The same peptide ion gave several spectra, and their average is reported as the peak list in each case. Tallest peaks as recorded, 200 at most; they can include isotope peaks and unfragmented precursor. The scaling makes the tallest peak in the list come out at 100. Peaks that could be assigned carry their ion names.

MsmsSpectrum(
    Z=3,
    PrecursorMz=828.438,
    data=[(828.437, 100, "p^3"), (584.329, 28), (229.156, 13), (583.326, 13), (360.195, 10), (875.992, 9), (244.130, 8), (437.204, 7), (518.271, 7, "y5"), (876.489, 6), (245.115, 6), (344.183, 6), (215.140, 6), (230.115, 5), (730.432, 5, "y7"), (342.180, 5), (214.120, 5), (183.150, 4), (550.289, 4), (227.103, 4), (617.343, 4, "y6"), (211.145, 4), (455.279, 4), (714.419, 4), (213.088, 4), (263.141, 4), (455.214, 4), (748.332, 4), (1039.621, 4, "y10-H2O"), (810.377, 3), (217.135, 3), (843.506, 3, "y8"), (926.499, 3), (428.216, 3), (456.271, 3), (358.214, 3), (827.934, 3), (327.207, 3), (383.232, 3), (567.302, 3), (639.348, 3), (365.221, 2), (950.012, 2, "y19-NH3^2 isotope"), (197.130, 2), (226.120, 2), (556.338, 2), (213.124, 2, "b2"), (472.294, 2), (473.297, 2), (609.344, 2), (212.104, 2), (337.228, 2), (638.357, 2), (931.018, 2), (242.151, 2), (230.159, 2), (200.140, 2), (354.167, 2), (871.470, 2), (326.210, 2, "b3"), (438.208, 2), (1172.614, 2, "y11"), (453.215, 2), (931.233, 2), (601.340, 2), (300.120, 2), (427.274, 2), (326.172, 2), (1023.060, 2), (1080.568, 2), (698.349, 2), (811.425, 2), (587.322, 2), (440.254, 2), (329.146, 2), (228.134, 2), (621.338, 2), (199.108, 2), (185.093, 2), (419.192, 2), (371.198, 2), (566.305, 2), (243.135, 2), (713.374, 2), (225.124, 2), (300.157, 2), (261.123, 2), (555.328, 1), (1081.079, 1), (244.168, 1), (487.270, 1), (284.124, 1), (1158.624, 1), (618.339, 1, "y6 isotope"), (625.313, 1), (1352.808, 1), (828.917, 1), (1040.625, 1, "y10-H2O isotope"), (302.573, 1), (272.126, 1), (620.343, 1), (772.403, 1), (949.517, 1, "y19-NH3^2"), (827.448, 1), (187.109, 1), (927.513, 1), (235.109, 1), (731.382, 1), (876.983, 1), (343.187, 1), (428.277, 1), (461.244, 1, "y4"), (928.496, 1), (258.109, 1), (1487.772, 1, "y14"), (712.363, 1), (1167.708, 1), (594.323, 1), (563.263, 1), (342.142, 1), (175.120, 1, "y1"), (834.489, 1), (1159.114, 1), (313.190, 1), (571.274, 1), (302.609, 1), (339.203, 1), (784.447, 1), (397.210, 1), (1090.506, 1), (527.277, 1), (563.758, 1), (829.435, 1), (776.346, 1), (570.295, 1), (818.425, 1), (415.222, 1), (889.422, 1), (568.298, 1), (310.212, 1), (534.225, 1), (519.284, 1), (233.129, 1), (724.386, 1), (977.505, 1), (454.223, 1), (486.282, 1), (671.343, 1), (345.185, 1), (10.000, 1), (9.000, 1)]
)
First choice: [Acetyl]-VALQDAGLSVSDIDDVILVGGQTR
ID confidence: high
Alternative assignments: none
Mods: acetylation on the N-terminus
Monoisotopic mass: 2482.2915 Da
Backbone bonds with an ion: 10 of 23
Protein match: Chaperone protein DnaK (dnaK, P0A6Y8)
Taxon: Escherichia coli
Stretches of unproven order: V1-A2, Q4-V10, S11-I13, D14-V16, G21-T23

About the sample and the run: This one is from Escherichia coli. Dissociation method: HCD.